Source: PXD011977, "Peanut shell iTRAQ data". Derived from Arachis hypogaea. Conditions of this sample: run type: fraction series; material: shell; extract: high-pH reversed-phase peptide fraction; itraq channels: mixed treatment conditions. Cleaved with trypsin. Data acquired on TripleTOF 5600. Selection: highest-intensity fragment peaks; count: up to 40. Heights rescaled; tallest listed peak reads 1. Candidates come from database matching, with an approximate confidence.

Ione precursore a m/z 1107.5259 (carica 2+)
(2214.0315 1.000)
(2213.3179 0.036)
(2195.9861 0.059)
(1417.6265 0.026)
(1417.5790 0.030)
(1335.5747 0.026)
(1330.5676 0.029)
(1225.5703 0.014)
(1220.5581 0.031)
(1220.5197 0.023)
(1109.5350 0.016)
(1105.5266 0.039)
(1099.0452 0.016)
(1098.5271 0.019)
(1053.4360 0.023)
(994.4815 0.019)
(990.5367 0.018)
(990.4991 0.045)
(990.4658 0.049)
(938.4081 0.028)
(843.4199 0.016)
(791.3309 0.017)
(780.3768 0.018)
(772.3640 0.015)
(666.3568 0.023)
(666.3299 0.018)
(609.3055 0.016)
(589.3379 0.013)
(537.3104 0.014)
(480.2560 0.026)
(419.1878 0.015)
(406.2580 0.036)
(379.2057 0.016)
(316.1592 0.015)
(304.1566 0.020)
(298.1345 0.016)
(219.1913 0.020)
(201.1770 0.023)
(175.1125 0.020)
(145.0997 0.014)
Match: [+304.2054]-TMENVDDDFAYETFGR (0.99)
PTMs: an iTRAQ 8-plex tag on the N-terminus; Explained intensity: 15%; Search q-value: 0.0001; Precursor neutral mass: 2213.037 Da; Order not shown by the fragments: E3-N4, F9-A10, F14-R16
Peak labels:
(2214.0315 1.000) "?"
(2213.3179 0.036) "?"
(2195.9861 0.059) "?"
(1417.6265 0.026) "?"
(1417.5790 0.030) "y12-NH3+"
(1335.5747 0.026) "y11+"
(1330.5676 0.029) "?"
(1225.5703 0.014) "?"
(1220.5581 0.031) "?"
(1220.5197 0.023) "y10+"
(1109.5350 0.016) "?"
(1105.5266 0.039) "?"
(1099.0452 0.016) "?"
(1098.5271 0.019) "?"
(1053.4360 0.023) "?"
(994.4815 0.019) "b6+"
(990.5367 0.018) "?"
(990.4991 0.045) "?"
(990.4658 0.049) "y8+"
(938.4081 0.028) "?"
(843.4199 0.016) "?"
(791.3309 0.017) "?"
(780.3768 0.018) "b4+"
(772.3640 0.015) "y6+"
(666.3568 0.023) "?"
(666.3299 0.018) "?"
(609.3055 0.016) "y5+"
(589.3379 0.013) "?"
(537.3104 0.014) "b2+"
(480.2560 0.026) "y4+"
(419.1878 0.015) "?"
(406.2580 0.036) "b1+"
(379.2057 0.016) "y3+"
(316.1592 0.015) "?"
(304.1566 0.020) "?"
(298.1345 0.016) "?"
(219.1913 0.020) "?"
(201.1770 0.023) "?"
(175.1125 0.020) "?"
(145.0997 0.014) "?"